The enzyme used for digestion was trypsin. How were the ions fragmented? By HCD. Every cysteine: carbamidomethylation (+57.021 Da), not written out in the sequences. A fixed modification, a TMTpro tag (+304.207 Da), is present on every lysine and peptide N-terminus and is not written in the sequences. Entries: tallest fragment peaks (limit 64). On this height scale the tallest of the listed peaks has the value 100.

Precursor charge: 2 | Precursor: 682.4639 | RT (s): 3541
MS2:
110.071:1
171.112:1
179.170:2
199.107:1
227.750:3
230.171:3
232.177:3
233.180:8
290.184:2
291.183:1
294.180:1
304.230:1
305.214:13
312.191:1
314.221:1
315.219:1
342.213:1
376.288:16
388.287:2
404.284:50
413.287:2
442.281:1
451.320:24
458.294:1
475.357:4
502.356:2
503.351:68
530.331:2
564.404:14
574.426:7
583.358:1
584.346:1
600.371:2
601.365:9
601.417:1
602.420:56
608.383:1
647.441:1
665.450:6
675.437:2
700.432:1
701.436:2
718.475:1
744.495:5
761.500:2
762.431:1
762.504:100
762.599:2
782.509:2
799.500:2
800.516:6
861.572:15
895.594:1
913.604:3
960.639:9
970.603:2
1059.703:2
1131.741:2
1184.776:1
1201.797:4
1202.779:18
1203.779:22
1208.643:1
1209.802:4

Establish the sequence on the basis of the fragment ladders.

For precursor m/z 682.4639 and charge 2+: neutral mass 1362.913 Da.

y ladder, starting at 19.018 for water plus a proton, read from the C-terminus:
y1 451.320: +432.302 = K(+304.21)
y2 564.404: +113.084 = L/I
y3 665.450: +101.046 = T
y4 762.504: +97.054 = P
y5 861.572: +99.068 = V
y6 960.639: +99.067 = V
The gap from the last y ion to the whole peptide (MH+) is 403.28, which corresponds to V with the terminal +304.21

b series | from N-terminus | start H+ (1.007):
b1 404.284: +403.277 = V with the terminal +304.21
b2 503.351: +99.067 = V
b3 602.420: +99.069 = V
b5 800.516: +198.096 = a gap that could be P + T
b6 913.604: +113.088 = L/I
Difference between MH+ less water and the last b ion: 432.31 = K(+304.21)

The peptide assignment is VVVPTLK, for which the calculated mass is 1362.910 Da. The masses do not tell L from I, so that choice is not read from the ladders.

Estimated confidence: near certain, 99%
Annotation: 762.504 y4; 503.351 b2; 602.420 b3; 404.284 b1; 451.320 y1; 376.288 a1; 861.572 y5; 564.404 y2; 305.214 intact tag; 960.639 y6; 574.426 a3; 800.516 b5; 665.450 y3; 744.495 y4-H2O; 475.357 a2; 913.604 b6; 782.509 b5-H2O; 895.594 b6-H2O; 199.107 internal-PT; 294.180 internal-PTL-H2O; 647.441 y3-H2O; 171.112 internal-PT-CO; 312.191 internal-PTL